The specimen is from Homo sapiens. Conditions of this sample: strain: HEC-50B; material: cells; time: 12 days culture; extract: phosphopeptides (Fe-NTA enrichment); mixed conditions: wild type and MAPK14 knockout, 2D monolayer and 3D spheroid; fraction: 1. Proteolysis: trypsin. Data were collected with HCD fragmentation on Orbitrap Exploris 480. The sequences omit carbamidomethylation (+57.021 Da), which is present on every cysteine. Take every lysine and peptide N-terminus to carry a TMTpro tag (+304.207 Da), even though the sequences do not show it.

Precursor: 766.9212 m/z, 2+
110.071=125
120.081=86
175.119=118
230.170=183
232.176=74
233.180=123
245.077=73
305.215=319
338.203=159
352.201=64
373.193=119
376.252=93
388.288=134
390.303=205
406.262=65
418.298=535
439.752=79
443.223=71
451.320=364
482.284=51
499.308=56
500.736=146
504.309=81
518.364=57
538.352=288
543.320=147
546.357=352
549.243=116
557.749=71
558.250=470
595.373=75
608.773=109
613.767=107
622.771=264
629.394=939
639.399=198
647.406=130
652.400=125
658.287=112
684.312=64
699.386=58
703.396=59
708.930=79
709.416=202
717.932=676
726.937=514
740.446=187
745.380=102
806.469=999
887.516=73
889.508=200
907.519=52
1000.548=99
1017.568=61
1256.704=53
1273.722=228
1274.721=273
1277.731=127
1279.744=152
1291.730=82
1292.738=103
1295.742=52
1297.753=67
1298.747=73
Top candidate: LQT(+79.97)PGGGSK
Confidence in the match: 99%
Modified residues: phosphorylation on T3; Molecular formula: C51[13C]14H112N13[15N]4O22P; Calculated mass: 1531.8257 Da; Cleavages seen: 8 of 8; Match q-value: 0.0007
Matched peaks:
110.071=125 ?
120.081=86 ?
175.119=118 ?
230.170=183 ?
232.176=74 ?
233.180=123 ?
245.077=73 ?
305.215=319 tag ion
338.203=159 ?
352.201=64 ?
373.193=119 ?
376.252=93 ?
388.288=134 ?
390.303=205 a1
406.262=65 ?
418.298=535 b1
439.752=79 ?
443.223=71 ?
451.320=364 y1
482.284=51 ?
499.308=56 ?
500.736=146 ?
504.309=81 ?
518.364=57 a2
538.352=288 y2
543.320=147 ?
546.357=352 b2
549.243=116 ?
557.749=71 ?
558.250=470 ?
595.373=75 y3
608.773=109 ?
613.767=107 ?
622.771=264 ?
629.394=939 b3-H3PO4
639.399=198 ?
647.406=130 ?
652.400=125 y4
658.287=112 ?
684.312=64 ?
699.386=58 ?
703.396=59 ?
708.930=79 ?
709.416=202 y5
717.932=676 prec-H3PO4²⁺
726.937=514 ?
740.446=187 ?
745.380=102 ?
806.469=999 y6
887.516=73 ?
889.508=200 y7-H3PO4
907.519=52 ?
1000.548=99 ?
1017.568=61 y8-H3PO4
1256.704=53 ?
1273.722=228 ?
1274.721=273 ?
1277.731=127 ?
1279.744=152 ?
1291.730=82 ?
1292.738=103 ?
1295.742=52 ?
1297.753=67 ?
1298.747=73 ?